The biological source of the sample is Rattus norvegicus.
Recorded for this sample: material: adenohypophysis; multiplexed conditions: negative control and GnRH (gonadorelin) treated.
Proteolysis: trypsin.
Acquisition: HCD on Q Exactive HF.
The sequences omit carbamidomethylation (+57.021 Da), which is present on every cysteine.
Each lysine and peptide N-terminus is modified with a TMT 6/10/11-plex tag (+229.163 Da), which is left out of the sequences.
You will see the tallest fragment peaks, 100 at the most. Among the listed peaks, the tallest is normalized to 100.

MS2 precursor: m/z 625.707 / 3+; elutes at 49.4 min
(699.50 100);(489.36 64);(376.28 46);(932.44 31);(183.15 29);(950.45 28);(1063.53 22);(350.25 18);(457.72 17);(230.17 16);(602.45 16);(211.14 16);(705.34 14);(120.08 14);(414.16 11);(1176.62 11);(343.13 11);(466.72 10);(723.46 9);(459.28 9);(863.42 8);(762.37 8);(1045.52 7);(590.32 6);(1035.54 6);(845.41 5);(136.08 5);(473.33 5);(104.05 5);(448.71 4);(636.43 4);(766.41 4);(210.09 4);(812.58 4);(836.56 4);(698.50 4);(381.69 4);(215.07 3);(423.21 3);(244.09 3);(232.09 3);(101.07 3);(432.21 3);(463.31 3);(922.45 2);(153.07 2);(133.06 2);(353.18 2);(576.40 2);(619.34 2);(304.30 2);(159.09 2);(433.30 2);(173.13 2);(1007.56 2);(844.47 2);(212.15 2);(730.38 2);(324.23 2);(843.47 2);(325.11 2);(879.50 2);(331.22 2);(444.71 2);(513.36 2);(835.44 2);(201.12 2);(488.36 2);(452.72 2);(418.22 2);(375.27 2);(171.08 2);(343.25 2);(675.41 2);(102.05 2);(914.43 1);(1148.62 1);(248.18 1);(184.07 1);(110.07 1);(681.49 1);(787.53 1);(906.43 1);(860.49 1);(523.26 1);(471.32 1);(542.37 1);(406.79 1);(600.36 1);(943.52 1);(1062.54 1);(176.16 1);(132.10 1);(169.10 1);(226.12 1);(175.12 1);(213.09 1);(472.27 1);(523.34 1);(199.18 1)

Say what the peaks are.
y1 376.28, y2 489.36, y3 602.45, y4 699.50, y4++ 350.25, y5 812.58, y5++ 406.79, b1 331.22, b2 459.28, b3 590.32, b4 705.34, b5 762.37, b6 863.42, b7 950.45, b8 1063.53, b9 1176.62, y4-H2O 681.49, b6-H2O 845.41, b7-H2O 932.44, b8-H2O 1045.52, a7 922.45, a8 1035.54, a9 1148.62, int(SL-CO) 173.13, int(LP-CO) 183.15, int(SL) 201.12, int(LP) 211.14, int(LLP) 324.23, imm. Q 101.07, imm. M 104.05, cleaved tag 230.17, int(LP) M+1 212.15

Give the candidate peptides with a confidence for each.
#1 TQMDGTSLLPILK - 99%

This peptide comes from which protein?
N-acetylglucosamine-6-sulfatase (Gns, Q32KJ5), residues 381 to 393.

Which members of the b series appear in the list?
b1, b2, b3, b4, b5, b6, b7, b8 and b9.

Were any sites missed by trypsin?
None.

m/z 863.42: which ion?
m/z 863.42 = b6; the first 6 residues (TQMDGT), charge 1+.